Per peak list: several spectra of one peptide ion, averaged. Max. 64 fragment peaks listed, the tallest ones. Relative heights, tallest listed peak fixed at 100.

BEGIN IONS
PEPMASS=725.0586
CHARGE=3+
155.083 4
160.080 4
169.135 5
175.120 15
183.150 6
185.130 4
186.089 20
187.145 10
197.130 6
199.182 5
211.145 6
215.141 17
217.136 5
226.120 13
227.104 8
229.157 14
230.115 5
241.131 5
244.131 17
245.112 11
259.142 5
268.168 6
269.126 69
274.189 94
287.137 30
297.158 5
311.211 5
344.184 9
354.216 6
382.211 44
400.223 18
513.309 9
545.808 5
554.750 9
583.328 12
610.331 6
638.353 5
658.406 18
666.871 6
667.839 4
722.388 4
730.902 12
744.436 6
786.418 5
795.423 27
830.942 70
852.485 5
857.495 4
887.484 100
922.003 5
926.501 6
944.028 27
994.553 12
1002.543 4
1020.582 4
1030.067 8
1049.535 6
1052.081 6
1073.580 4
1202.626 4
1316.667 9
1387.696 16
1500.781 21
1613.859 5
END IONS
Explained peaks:
mz,ion
175.120,y1+
274.189,y2+
658.406,y5+
545.808,y9++
610.331,y10++
666.871,y11++
730.902,y12++
795.423,y13++
830.942,y14++
887.484,y15++
944.028,y16++
994.553,y17++
1030.067,y18++
186.089,b2+
287.137,b3+
400.223,b4+
513.309,b5+
1002.543,y8-NH3+
1073.580,y9-NH3+
1202.626,y10-NH3+
722.388,y12-NH3++
786.418,y13-H2O++
269.126,b3-H2O+
382.211,b4-H2O+
259.142,a3+
185.130,internal LA
187.145,internal TI-CO
197.130,internal TI-H2O
215.141,internal TI
Likeliest peptide: (+43.01)-AATILAEQLEAFVDLRDVR, probability 0.99
Mods: carbamylation on the N-terminus | Monoisotopic mass: 2172.1539 Da | Share of listed intensity explained: 71% | Protein match: DNA-directed RNA polymerase subunit alpha (rpoA, P0A7Z4) | Position in protein: 220-238 | Protein's organism: Escherichia coli | Order not shown by the fragments: A11-D14, L15-D17

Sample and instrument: This one is from Escherichia coli. Precursors were fragmented using HCD.